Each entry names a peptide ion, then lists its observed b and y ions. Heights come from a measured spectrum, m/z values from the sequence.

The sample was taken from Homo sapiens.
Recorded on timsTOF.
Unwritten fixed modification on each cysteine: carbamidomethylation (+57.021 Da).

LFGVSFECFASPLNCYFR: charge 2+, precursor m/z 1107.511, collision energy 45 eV
mass:645.281, h:999, ion:y4
mass:1158.529, h:938, ion:b10
mass:318.181, h:768, ion:b3
mass:759.324, h:722, ion:y5
mass:322.187, h:661, ion:y2
mass:940.423, h:645, ion:b8
mass:417.250, h:638, ion:b4
mass:1087.492, h:622, ion:b9
mass:969.461, h:599, ion:y7
mass:504.282, h:569, ion:b5
mass:780.393, h:538, ion:b7
mass:1434.629, h:438, ion:y11
mass:1056.493, h:400, ion:y8
mass:485.251, h:369, ion:y3
mass:651.350, h:353, ion:b6
mass:1455.698, h:346, ion:b13
mass:872.408, h:315, ion:y6
mass:1274.599, h:300, ion:y10
mass:1563.672, h:300, ion:y12
mass:1127.530, h:269, ion:y9

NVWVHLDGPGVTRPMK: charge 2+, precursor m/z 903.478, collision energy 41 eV
mass:1057.546, h:999, ion:y10
mass:375.206, h:751, ion:y3
mass:942.519, h:743, ion:y9
mass:499.266, h:593, ion:b4
mass:632.355, h:579, ion:y5
mass:864.436, h:533, ion:b7
mass:1307.689, h:533, ion:y12
mass:1174.600, h:466, ion:b11
mass:749.409, h:421, ion:b6
mass:788.445, h:398, ion:y7
mass:636.325, h:390, ion:b5
mass:1592.837, h:338, ion:y14
mass:1406.757, h:300, ion:y13

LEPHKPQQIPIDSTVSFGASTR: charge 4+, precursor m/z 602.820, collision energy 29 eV
mass:491.257, h:999, ion:y5
mass:638.326, h:793, ion:y6
mass:434.236, h:748, ion:y4
mass:725.358, h:598, ion:y7
mass:605.341, h:546, ion:b5
mass:536.301, h:539, ion:b9²⁺
mass:842.457, h:474, ion:b15²⁺
mass:698.883, h:446, ion:b12²⁺
mass:958.510, h:388, ion:b8
mass:363.199, h:295, ion:y3
mass:988.018, h:288, ion:b18²⁺
mass:641.369, h:264, ion:b11²⁺
mass:669.338, h:244, ion:y13²⁺
mass:885.973, h:216, ion:b16²⁺
mass:1071.595, h:124, ion:b9
mass:830.452, h:120, ion:b7
mass:584.827, h:117, ion:b10²⁺

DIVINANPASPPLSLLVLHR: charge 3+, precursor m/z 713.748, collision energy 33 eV
mass:700.425, h:999, ion:y13²⁺
mass:572.864, h:631, ion:y10²⁺
mass:555.314, h:560, ion:b5
mass:651.898, h:543, ion:y12²⁺
mass:757.446, h:514, ion:y14²⁺
mass:837.531, h:514, ion:y7
mass:524.330, h:460, ion:y4
mass:792.965, h:460, ion:y15²⁺
mass:626.351, h:426, ion:b6
mass:1144.720, h:418, ion:y10
mass:849.986, h:401, ion:y16²⁺
mass:328.187, h:368, ion:b3
mass:637.414, h:368, ion:y5
mass:425.262, h:343, ion:y3
mass:740.394, h:330, ion:b7
mass:229.118, h:322, ion:b2
mass:312.178, h:313, ion:y2
mass:616.380, h:313, ion:y11²⁺
mass:950.615, h:313, ion:y8
mass:441.271, h:309, ion:b4
mass:956.062, h:305, ion:y18²⁺
mass:524.337, h:247, ion:y9²⁺
mass:906.528, h:242, ion:y17²⁺
mass:1047.667, h:230, ion:y9
mass:750.498, h:217, ion:y6
mass:1231.752, h:213, ion:y11
mass:1399.842, h:196, ion:y13
mass:1302.789, h:113, ion:y12

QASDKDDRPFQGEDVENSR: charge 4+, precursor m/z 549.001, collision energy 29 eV
mass:505.237, h:999, ion:y4
mass:302.656, h:903, ion:y5²⁺
mass:604.305, h:899, ion:y5
mass:644.799, h:703, ion:b11²⁺
mass:376.194, h:688, ion:y3
mass:832.369, h:598, ion:y14²⁺
mass:507.236, h:587, ion:b9²⁺
mass:360.170, h:582, ion:y6²⁺
mass:719.332, h:542, ion:y6
mass:580.770, h:502, ion:b10²⁺
mass:896.416, h:502, ion:y15²⁺
mass:1033.454, h:497, ion:y9
mass:848.374, h:402, ion:y7
mass:953.930, h:397, ion:y16²⁺
mass:795.345, h:356, ion:b14²⁺
mass:645.284, h:311, ion:b6
mass:737.831, h:281, ion:b13²⁺
mass:673.310, h:211, ion:b12²⁺
mass:717.342, h:211, ion:y12²⁺
mass:905.396, h:206, ion:y8
mass:1288.592, h:166, ion:b11
mass:966.422, h:151, ion:b17²⁺

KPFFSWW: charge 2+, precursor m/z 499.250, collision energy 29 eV
mass:373.223, h:999, ion:b3
mass:793.403, h:523, ion:b6
mass:607.324, h:464, ion:b5
mass:520.292, h:275, ion:b4
mass:391.176, h:117, ion:y2

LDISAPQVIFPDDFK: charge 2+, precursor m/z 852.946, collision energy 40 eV
mass:409.208, h:999, ion:y3
mass:429.234, h:827, ion:b4
mass:824.451, h:792, ion:b8
mass:342.202, h:740, ion:b3
mass:621.288, h:680, ion:y5
mass:500.271, h:500, ion:b5
mass:1108.567, h:362, ion:y9
mass:1205.620, h:362, ion:y10
mass:768.356, h:301, ion:y6
mass:980.509, h:293, ion:y8
mass:1084.604, h:284, ion:b10
mass:1276.657, h:276, ion:y11
mass:1181.656, h:267, ion:b11
mass:881.440, h:258, ion:y7

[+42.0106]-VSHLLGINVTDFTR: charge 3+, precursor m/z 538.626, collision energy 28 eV
mass:876.494, h:999, ion:b8
mass:738.378, h:822, ion:y6
mass:426.714, h:777, ion:y7²⁺
mass:538.262, h:748, ion:y4
mass:366.177, h:537, ion:b3
mass:592.345, h:525, ion:b5
mass:423.235, h:502, ion:y3
mass:639.310, h:502, ion:y5
mass:479.261, h:462, ion:b4
mass:852.421, h:405, ion:y7
mass:276.167, h:360, ion:y2
mass:762.451, h:354, ion:b7
mass:488.285, h:297, ion:b9²⁺
mass:720.380, h:268, ion:b13²⁺
mass:325.187, h:234, ion:b6²⁺
mass:649.367, h:183, ion:b6
mass:975.562, h:166, ion:b9

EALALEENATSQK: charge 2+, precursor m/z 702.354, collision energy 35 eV
mass:906.416, h:999, ion:y8
mass:314.171, h:794, ion:b3
mass:1019.500, h:440, ion:y9
mass:362.203, h:428, ion:y3
mass:777.374, h:378, ion:y7
mass:756.377, h:366, ion:b7
mass:385.208, h:362, ion:b4
mass:534.288, h:308, ion:y5
mass:498.292, h:304, ion:b5
mass:648.331, h:300, ion:y6
mass:463.251, h:296, ion:y4
mass:1090.537, h:292, ion:y10
mass:627.335, h:189, ion:b6
mass:870.420, h:185, ion:b8
mass:1203.622, h:173, ion:y11
mass:1042.505, h:152, ion:b10

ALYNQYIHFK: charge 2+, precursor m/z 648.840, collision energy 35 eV
mass:294.181, h:999, ion:y2
mass:707.388, h:808, ion:y5
mass:835.446, h:778, ion:y6
mass:348.192, h:732, ion:b3
mass:431.240, h:610, ion:y3
mass:544.324, h:610, ion:y4
mass:1112.552, h:557, ion:y8
mass:590.293, h:534, ion:b5
mass:949.489, h:473, ion:y7

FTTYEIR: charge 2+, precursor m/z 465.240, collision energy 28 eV
mass:681.357, h:999, ion:y5
mass:782.404, h:474, ion:y6
mass:580.309, h:325, ion:y4
mass:417.246, h:197, ion:y3
mass:288.203, h:113, ion:y2
mass:249.123, h:98, ion:b2
mass:350.171, h:49, ion:b3
mass:755.361, h:22, ion:b6
mass:513.234, h:19, ion:b4

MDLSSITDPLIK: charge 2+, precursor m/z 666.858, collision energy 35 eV
mass:470.334, h:999, ion:y4
mass:686.408, h:977, ion:y6
mass:886.524, h:409, ion:y8
mass:799.492, h:374, ion:y7
mass:360.159, h:362, ion:b3
mass:247.075, h:302, ion:b2
mass:1201.667, h:298, ion:y11
mass:973.556, h:290, ion:y9
mass:260.197, h:268, ion:y2
mass:1186.602, h:240, ion:b11
mass:373.281, h:226, ion:y3
mass:534.223, h:226, ion:b5
mass:447.191, h:223, ion:b4
mass:647.307, h:196, ion:b6
mass:748.355, h:183, ion:b7
mass:863.382, h:99, ion:b8
mass:585.361, h:97, ion:y5
mass:1086.641, h:82, ion:y10